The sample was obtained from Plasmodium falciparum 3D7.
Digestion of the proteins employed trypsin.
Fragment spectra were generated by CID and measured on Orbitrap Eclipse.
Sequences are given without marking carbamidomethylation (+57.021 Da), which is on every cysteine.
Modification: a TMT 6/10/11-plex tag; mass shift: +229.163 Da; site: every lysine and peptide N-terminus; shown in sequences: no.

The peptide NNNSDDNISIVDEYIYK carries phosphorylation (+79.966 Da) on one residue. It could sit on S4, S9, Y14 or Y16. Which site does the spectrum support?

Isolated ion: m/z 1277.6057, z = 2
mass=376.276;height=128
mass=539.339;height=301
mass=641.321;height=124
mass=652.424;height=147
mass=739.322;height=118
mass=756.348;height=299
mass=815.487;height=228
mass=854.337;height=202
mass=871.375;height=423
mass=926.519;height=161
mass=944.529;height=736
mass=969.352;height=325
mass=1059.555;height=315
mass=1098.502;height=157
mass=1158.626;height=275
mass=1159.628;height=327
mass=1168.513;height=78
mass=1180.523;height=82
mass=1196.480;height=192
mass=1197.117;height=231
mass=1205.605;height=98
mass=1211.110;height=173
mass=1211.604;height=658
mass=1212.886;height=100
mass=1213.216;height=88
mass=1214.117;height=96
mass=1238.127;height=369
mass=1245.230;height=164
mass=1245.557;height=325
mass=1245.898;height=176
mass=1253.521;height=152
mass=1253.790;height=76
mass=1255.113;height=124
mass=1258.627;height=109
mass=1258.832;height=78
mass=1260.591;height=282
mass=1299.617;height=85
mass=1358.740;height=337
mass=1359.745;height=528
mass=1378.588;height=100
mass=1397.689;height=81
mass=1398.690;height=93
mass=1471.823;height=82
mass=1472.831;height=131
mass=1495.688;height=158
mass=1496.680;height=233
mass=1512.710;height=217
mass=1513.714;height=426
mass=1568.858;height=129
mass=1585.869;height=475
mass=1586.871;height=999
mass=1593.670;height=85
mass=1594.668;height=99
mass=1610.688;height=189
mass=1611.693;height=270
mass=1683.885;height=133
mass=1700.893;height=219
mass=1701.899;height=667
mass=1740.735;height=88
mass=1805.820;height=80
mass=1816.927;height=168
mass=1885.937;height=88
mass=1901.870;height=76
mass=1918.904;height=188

b6 at 969.352, y9 at 1358.740 and y11 at 1585.869 will fit S4 but will not fit S9. Modification at S4 explains y5 at 944.529, y9 at 1358.740 and y11 at 1585.869; modification at Y14 does not. ion(s): y5 at 944.529, y9 at 1358.740 and y11 at 1585.869 | fits: S4 | does not fit: Y16. Localized to S4: NNNS[+79.9663]DDNISIVDEYIYK.

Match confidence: 99%
What each peak is:
y1: 376.276
y2: 539.339
b4-H3PO4: 641.321
y3: 652.424
b5-H3PO4: 756.348
y4: 815.487
b6-H3PO4: 871.375
y5-H2O: 926.519
y5: 944.529
b6: 969.352
y6: 1059.555
b8-H3PO4: 1098.502
y7: 1158.626
y7 isotope: 1159.628
b8: 1196.480
y9: 1358.740
y9 isotope: 1359.745
b10-H2O: 1378.588
b11-H3PO4: 1397.689
b11-H3PO4 isotope: 1398.690
y10: 1471.823
y10 isotope: 1472.831
b12-H3PO4: 1512.710
y11: 1585.869
b12-NH3: 1593.670
b12-NH3 isotope: 1594.668
b12: 1610.688
b12 isotope: 1611.693
y12: 1700.893